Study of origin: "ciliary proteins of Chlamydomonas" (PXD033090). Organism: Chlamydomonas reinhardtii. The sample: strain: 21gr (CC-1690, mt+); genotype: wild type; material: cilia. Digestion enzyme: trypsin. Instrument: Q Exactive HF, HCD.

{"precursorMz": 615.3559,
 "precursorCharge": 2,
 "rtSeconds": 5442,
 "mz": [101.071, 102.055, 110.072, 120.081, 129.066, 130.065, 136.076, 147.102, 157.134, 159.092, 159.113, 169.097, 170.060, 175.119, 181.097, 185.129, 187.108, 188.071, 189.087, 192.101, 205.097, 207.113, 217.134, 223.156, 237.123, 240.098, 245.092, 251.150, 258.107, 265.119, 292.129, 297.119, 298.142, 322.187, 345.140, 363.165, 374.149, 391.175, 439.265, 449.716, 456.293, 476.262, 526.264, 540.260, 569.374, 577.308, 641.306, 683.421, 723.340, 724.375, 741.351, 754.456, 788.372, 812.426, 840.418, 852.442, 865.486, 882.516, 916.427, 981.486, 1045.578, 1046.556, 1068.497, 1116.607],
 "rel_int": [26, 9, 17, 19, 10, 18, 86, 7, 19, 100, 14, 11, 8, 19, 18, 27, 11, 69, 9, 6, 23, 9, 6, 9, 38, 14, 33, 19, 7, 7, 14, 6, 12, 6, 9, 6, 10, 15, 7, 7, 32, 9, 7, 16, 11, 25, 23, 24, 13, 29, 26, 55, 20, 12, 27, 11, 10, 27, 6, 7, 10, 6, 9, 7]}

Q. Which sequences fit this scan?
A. IAYQANLPAIR [confident]

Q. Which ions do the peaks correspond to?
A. immonium Q (101.071); immonium Y (136.076); a2 (157.134); y1 (175.119); b2 (185.129); internal AYQ (363.165); y4-NH3 (439.265); y4 (456.293); y5 (569.374); y6 (683.421); y7 (754.456); y8-NH3 (865.486); y8 (882.516); y9 (1045.578); y10 (1116.607)

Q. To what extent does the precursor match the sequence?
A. By calculation the m/z is 615.3537, which means an error of +3.6 ppm.

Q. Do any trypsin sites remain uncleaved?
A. The peptide contains none.